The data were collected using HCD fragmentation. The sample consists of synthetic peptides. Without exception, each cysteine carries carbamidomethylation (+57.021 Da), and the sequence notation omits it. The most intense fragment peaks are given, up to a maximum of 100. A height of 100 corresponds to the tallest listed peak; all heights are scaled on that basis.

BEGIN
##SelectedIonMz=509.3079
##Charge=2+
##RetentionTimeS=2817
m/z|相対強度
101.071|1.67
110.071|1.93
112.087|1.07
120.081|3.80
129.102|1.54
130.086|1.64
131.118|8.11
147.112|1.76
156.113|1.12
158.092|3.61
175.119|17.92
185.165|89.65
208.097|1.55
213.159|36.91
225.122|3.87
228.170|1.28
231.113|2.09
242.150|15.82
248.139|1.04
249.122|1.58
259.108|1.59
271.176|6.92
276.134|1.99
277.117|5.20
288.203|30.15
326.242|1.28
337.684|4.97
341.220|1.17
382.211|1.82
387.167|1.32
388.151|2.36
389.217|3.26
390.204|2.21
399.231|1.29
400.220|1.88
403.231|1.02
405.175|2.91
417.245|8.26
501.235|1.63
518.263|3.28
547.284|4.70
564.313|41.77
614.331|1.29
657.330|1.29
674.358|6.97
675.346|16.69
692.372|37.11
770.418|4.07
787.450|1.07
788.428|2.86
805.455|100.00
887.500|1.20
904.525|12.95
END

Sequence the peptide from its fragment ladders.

Precursor m/z = 509.3079, charge = 2+, neutral mass = 1016.601 Da.

We read the y series from the C-terminus, starting from water plus a proton (19.018):
y1 175.119: +156.101 = R
y2 288.203: +113.084 = L/I
y3 417.245: +129.042 = E
y4 564.313: +147.068 = F
y5 692.372: +128.059 = Q
y6 805.455: +113.083 = L/I
y7 904.525: +99.070 = V
From the final y ion to the whole peptide (MH+): 113.08 = L/I

b fragments, read from the N-terminus, starting with one proton (1.007):
b2 213.159: +212.152 = a gap that may be L/I + V (this step gives no order)
b3 326.242: +113.083 = L/I

The matched sequence, LVLQFELR, has a theoretical mass of 1016.602 Da. The ladders do not distinguish L from I.

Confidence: high
Assignments: immonium Q 101.071, immonium R-NH3 112.087, immonium F 120.081, y1-NH3 158.092, y1 175.119, a2 185.165, b2 213.159, int(LQ) 242.150, int(QF-CO) 248.139, int(FE-CO) 249.122, int(FE-H2O) 259.108, y2-NH3 271.176, int(QF) 276.134, int(FE) 277.117, y2 288.203, b3 326.242, y5-H2O 2+ 337.684, int(VLQ) 341.220, int(QFE-H2O) 387.167, int(LQF) 389.217, int(FEL) 390.204, y3-H2O 399.231, y3-NH3 400.220, y6 2+ 403.231, int(QFE) 405.175, y3 417.245, int(LQFE) 518.263, y4-NH3 547.284, y4 564.313, y5-H2O 674.358, y5-NH3 675.346, y5 692.372, y6-H2O 787.450, y6-NH3 788.428, y6 805.455, y7-NH3 887.500, y7 904.525